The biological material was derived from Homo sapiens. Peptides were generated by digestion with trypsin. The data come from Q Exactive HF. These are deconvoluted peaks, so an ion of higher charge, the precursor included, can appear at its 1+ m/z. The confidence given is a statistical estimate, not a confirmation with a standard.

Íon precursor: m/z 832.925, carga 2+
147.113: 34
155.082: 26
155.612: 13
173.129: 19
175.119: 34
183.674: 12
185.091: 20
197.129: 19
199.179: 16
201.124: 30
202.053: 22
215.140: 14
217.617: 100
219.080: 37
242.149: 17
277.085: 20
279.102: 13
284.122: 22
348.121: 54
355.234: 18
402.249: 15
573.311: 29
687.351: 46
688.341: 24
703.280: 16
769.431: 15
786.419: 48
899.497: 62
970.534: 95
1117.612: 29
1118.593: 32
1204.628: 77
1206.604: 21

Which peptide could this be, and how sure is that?
- AM[Oxidation]ELSFALVNGNNIR (almost certain, 99%)

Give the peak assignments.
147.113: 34 [unknown]
155.082: 26 [b2-64]
155.612: 13 [unknown]
173.129: 19 [LS-28 internal]
175.119: 34 [y1]
183.674: 12 [unknown]
185.091: 20 [unknown]
197.129: 19 [unknown]
199.179: 16 [unknown]
201.124: 30 [LS internal]
202.053: 22 [unknown]
215.140: 14 [unknown]
217.617: 100 [unknown]
219.080: 37 [b2]
242.149: 17 [unknown]
277.085: 20 [M[Oxidation]E internal]
279.102: 13 [unknown]
284.122: 22 [b3-64]
348.121: 54 [b3]
355.234: 18 [unknown]
402.249: 15 [y3]
573.311: 29 [y5]
687.351: 46 [y6]
688.341: 24 [unknown]
703.280: 16 [unknown]
769.431: 15 [unknown]
786.419: 48 [y7]
899.497: 62 [y8]
970.534: 95 [y9]
1117.612: 29 [y10]
1118.593: 32 [unknown]
1204.628: 77 [y11]
1206.604: 21 [unknown]

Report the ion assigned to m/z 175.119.
The peak at m/z 175.119 is assigned to y1, which represents the last residue (R), charge 1+.

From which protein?
AP-1 complex subunit gamma-1 (AP1G1, O43747), residues 365 to 379.